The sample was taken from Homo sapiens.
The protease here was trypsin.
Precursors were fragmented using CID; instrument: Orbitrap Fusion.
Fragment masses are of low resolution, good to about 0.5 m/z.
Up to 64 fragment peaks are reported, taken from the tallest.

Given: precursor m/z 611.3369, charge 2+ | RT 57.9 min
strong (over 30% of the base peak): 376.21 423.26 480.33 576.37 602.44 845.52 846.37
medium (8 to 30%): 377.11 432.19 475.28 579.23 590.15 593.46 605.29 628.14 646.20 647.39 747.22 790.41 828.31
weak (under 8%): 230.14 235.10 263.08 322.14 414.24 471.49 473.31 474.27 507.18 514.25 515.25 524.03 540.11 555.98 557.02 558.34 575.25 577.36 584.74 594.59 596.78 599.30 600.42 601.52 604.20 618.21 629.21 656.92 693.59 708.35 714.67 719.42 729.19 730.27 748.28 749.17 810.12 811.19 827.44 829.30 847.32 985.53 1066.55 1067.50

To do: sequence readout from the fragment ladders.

With m/z 611.3369 and charge 2+, the precursor has a neutral mass of 1220.659 Da.

From a start of water plus a proton (19.018), the y ions read from the C-terminal end:
y1 376.21: +357.19 = K(+229.16)
y2 475.28: +99.07 = V
y3 576.37: +101.09 = T
y4 647.39: +71.02 = A
y6 845.52: +198.13 = a gap (could be P + T, or V + V, in either order)
Gap between the last y ion and the whole peptide (MH+): 376.15 = unidentified residues

b series, N-terminal end first, starting from the mass of a proton (1.007):
b2 263.08: +262.07 = a gap (could be D + F, or D + M(+15.99), or M + M, or V + Y, in either order)
b3 377.11: +114.03 = N
b4 474.27: +97.16 = P
b5 575.25: +100.98 = T
b6 646.20: +70.95 = A
b7 747.22: +101.02 = T
From the last b ion to the whole peptide (MH+ - H2O): 456.44 = a gap (could be K(+229.16) + V, in either order)

Result: (262.07 Da)NPTATVK[+229.1629], incomplete where a mass is shown.

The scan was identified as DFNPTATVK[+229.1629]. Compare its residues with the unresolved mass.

262.07 Da is DF, whose residues add up to 262.095.
The peptide's calculated mass is 1220.660 Da.

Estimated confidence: 99%
Peak assignments: 376.21 is y1; 475.28 is y2; 576.37 is y3; 647.39 is y4; 845.52 is y6; 423.26 is y6²⁺; 480.33 is y7²⁺; 263.08 is b2; 377.11 is b3; 474.27 is b4; 575.25 is b5; 646.20 is b6; 747.22 is b7; 558.34 is y3-H2O; 827.44 is y6-H2O; 628.14 is b6-H2O; 729.19 is b7-H2O; 828.31 is b8-H2O; 235.10 is a2; 618.21 is a6; 602.44 is p-H2O²⁺; 577.36 is y3 M+1; 748.28 is b7 M+1